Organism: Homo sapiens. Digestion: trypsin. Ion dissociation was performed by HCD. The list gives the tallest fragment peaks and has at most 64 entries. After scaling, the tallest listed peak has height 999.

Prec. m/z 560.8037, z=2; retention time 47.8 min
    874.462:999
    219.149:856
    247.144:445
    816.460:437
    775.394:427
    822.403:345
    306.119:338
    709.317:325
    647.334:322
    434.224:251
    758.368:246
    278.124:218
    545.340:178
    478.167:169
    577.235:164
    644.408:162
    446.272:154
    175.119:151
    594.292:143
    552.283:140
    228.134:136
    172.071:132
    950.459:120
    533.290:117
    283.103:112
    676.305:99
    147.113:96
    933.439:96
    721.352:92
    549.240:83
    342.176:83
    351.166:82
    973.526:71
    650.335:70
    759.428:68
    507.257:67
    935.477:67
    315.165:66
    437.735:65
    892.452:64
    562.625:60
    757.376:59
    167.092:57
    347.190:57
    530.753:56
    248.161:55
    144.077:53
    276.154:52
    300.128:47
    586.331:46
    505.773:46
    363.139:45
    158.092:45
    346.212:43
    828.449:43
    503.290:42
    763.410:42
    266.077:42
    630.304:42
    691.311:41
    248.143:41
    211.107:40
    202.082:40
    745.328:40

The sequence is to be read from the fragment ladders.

The precursor appears at m/z 560.8037 with charge 2+; its neutral mass is 1119.593 Da.

The y series is read from the C-terminus and starts from water plus a proton (19.018):
y1 147.113: +128.095 = K
y2 276.154: +129.041 = maybe E
y3 347.190: +71.036 = A
y4 434.224: +87.034 = S
y5 533.290: +99.066 = V
y6 647.334: +114.044 = N
y7 775.394: +128.060 = Q
y8 874.462: +99.068 = V
y9 973.526: +99.064 = V
From the end of the y ladder to the whole peptide (MH+): 147.07 = F

The b series is read from the N-terminus and starts from a proton (1.007):
b2 247.144: +246.137 = a gap that fits F + V (order open)
b3 346.212: +99.068 = V

These singly charged ions give only part of the sequence: FVVQNVSA<129.041>K.

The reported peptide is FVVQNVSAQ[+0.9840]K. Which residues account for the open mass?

Q[+0.9840] weighs 129.043, for the gap of 129.041.
Peptide mass: 1119.592 Da (calculated).

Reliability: very strong
Peak assignments: 147.11 = y1; 219.15 = a2; 228.13 = int VQ; 247.14 = b2; 276.15 = y2; 315.17 = y6-H2O²⁺; 342.18 = int VQN; 346.21 = b3; 347.19 = y3; 434.22 = y4; 437.74 = y8²⁺; 533.29 = y5; 630.30 = y6-NH3; 647.33 = y6; 758.37 = y7-NH3; 775.39 = y7; 874.46 = y8; 973.53 = y9